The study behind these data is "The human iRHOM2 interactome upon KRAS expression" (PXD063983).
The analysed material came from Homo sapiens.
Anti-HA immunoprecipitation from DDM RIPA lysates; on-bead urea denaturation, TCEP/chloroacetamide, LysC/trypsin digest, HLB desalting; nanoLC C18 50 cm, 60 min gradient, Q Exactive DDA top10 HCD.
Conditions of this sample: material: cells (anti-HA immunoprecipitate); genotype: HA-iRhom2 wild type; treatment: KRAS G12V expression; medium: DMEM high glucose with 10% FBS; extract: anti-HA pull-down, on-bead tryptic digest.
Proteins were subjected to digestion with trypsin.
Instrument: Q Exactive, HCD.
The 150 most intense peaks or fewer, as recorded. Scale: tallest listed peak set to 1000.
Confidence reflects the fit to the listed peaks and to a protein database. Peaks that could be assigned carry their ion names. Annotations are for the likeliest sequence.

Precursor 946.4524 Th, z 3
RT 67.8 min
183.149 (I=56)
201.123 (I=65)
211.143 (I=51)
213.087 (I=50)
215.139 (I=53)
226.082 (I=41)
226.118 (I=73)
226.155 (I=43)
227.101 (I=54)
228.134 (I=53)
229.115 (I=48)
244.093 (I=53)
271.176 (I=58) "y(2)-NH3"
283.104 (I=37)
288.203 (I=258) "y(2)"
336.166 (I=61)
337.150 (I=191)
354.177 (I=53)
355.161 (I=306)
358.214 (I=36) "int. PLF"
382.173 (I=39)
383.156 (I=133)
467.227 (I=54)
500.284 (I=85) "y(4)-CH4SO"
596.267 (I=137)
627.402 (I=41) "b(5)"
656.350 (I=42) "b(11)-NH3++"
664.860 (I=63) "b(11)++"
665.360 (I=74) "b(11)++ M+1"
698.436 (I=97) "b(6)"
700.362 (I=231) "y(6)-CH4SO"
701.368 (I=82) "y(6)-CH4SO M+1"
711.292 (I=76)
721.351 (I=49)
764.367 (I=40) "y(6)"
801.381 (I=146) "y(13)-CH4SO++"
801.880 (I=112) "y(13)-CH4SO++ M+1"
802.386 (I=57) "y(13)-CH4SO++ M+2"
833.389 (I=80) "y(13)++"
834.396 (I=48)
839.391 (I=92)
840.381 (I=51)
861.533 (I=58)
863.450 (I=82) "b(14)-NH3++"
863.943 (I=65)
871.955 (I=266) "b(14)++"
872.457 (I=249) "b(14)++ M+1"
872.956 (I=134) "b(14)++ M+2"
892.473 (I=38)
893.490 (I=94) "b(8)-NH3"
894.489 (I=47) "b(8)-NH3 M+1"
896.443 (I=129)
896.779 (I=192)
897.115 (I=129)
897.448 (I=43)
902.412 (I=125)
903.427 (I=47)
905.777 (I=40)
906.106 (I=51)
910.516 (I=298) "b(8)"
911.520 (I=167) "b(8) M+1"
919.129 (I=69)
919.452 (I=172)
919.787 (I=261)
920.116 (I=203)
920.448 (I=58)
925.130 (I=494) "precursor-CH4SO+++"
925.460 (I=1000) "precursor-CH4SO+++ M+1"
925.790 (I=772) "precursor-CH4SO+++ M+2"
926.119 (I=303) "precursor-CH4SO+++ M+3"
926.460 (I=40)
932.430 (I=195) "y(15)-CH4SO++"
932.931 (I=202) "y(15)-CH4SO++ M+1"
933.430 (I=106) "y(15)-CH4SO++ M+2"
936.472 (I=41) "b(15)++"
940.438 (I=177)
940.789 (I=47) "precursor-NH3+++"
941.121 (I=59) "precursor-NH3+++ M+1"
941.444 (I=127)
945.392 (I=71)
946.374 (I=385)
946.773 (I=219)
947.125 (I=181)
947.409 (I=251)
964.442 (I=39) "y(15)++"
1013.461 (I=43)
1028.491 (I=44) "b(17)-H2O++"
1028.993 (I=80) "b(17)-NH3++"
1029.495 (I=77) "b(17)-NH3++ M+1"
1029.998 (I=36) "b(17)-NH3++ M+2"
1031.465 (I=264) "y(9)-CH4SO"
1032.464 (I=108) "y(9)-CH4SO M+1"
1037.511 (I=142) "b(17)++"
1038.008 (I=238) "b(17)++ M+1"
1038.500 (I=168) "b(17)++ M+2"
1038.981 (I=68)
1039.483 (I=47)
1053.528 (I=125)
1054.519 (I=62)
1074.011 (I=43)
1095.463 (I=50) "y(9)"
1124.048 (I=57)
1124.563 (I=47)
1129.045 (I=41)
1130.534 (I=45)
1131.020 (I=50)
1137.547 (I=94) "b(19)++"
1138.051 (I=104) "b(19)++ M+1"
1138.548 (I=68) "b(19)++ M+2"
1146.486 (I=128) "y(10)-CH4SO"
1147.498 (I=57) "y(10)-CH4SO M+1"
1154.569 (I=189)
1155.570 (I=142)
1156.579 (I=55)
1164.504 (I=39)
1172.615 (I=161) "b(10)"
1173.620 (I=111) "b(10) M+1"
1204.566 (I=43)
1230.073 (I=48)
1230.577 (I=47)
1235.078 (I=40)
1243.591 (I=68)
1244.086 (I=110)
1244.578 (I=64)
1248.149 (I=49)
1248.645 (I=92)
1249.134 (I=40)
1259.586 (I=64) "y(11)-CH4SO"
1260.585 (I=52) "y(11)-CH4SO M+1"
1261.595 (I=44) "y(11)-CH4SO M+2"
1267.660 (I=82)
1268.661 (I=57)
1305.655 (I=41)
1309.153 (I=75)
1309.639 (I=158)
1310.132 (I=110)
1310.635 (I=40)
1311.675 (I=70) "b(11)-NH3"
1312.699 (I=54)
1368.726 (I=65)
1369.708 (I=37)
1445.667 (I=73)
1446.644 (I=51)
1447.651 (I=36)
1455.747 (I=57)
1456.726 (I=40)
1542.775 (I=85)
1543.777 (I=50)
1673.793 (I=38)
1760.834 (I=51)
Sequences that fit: {"RPLFLAPDFDRWLDESDAEM[Oxidation]ELR": 0.90}
Mods: oxidation on M20
Precursor mass error: -4.8 ppm
Share of listed intensity explained: 51%
Cleavages seen: 10 of 22
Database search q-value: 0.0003